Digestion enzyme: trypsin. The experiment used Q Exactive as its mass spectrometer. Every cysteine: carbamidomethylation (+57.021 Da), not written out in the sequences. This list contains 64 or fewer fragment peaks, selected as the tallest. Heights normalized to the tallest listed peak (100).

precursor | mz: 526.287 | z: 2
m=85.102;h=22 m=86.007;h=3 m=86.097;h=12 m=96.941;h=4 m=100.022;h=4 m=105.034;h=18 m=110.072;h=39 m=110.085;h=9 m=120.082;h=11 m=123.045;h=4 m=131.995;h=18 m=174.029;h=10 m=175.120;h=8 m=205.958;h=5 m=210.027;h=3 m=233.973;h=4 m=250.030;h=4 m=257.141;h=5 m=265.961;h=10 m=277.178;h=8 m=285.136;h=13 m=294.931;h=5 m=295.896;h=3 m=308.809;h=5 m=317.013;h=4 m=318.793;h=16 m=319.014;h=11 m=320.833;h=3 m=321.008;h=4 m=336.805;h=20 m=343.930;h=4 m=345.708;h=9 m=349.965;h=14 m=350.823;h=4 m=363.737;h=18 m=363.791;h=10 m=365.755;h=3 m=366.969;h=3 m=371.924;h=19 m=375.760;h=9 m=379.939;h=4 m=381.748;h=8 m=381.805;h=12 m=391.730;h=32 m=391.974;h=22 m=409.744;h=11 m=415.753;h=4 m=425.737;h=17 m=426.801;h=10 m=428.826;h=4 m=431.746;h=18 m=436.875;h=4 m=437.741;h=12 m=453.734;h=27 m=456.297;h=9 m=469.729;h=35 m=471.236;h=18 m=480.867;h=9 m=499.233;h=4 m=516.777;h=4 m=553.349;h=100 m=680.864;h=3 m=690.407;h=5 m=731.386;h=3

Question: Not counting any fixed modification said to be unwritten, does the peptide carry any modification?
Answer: None.

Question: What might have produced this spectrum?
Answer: VDFHPPALR
Est. probability: 95%

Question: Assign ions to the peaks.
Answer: imm L/I 86.097, imm H 110.072, imm F 120.082, y1 175.120, y5++ 277.178, y6++ 345.708, y4 456.297, a4 471.236, b4 499.233, y5 553.349, y6 690.407

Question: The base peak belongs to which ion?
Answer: m/z 553.349 represents y5, namely the last 5 residues (PPALR), charge 1+.